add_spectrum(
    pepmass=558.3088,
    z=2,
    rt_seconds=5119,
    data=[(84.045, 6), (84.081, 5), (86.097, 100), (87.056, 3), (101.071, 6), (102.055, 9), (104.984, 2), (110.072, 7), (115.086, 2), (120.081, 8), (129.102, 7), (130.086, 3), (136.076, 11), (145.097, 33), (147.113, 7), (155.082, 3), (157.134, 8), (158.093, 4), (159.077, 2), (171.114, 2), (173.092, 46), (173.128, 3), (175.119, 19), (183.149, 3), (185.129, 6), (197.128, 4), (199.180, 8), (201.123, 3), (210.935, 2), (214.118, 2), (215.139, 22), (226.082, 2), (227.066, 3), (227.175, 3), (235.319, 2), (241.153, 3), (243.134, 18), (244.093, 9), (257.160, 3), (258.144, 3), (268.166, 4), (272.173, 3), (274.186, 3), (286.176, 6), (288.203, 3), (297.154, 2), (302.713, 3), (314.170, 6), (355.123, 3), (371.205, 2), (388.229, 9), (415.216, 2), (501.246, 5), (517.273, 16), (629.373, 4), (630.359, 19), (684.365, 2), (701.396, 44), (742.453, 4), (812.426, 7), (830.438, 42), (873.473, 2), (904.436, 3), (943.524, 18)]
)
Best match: TAIEALENVR - 0.99
Formula: C47H82N14O17
Mass error: +4.3 ppm
Explained intensity: 78%
Bonds covered: 8 of 9
Protein match: p-GlycoProtein related (pgp-6, Q22656)
Position in protein: 878-887
Protein's organism: Caenorhabditis elegans
Measured neutral mass: 1114.603 Da
Residues the ladder does not order: T1-A2
Explained peaks:
| m/z | ion |
|---|---|
| 175.119 | y1 |
| 274.186 | y2 |
| 388.229 | y3 |
| 517.273 | y4 |
| 630.359 | y5 |
| 701.396 | y6 |
| 830.438 | y7 |
| 943.524 | y8 |
| 173.092 | b2 |
| 286.176 | b3 |
| 415.216 | b4 |
| 158.093 | y1-NH3 |
| 257.160 | y2-NH3 |
| 371.205 | y3-NH3 |
| 684.365 | y6-NH3 |
| 812.426 | y7-H2O |
| 155.082 | b2-H2O |
| 268.166 | b3-H2O |
| 145.097 | a2 |
| 157.134 | int. AI-CO |
| 185.129 | int. AI |
| 214.118 | int. NV |
| 215.139 | int. IE-CO |
| 226.082 | int. EN-H2O |
| 243.134 | int. IE |
| 244.093 | int. EN |
| 314.170 | int. AIE |
| 84.045 | E-H2O immonium |
| 86.097 | L/I immonium |
| 87.056 | N immonium |
| 102.055 | E immonium |

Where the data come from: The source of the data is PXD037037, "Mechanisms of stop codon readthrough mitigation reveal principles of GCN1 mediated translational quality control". Organisms in this study: Caenorhabditis elegans and Homo sapiens. The proteins underwent trypsin digestion. Spectra from Q Exactive HF, fragmentation method HCD.